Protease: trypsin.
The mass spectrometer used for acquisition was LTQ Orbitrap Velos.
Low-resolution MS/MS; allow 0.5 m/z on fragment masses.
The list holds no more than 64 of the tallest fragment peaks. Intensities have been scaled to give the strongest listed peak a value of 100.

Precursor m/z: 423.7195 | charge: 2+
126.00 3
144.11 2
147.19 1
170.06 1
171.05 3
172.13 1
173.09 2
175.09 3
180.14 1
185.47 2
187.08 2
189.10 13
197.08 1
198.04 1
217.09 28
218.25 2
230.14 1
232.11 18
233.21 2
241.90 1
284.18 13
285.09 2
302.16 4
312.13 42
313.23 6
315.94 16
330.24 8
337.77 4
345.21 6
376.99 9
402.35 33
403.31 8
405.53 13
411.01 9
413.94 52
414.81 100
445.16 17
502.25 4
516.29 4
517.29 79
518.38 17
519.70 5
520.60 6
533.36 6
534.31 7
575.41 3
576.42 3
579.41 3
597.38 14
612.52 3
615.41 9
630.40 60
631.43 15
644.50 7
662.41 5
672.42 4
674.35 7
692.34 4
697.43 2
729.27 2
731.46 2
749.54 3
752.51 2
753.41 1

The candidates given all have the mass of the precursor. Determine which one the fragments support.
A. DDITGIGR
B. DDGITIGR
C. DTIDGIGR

C fits best. Ion types: b and y; matched: 9 for A, 7 for B and 14 for C.

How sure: 99%
Explained peaks:
- 175.09: y1
- 232.11: y2
- 345.21: y3
- 402.35: y4
- 517.29: y5
- 630.40: y6
- 315.94: y6 2+
- 217.09: b2
- 330.24: b3
- 445.16: b4
- 502.25: b5
- 615.41: b6
- 672.42: b7
- 312.13: b3-H2O
- 597.38: b6-H2O
- 189.10: a2
- 302.16: a3
- 414.81: parent-H2O 2+
- 403.31: y4 iso1
- 518.38: y5 iso1
- 631.43: y6 iso1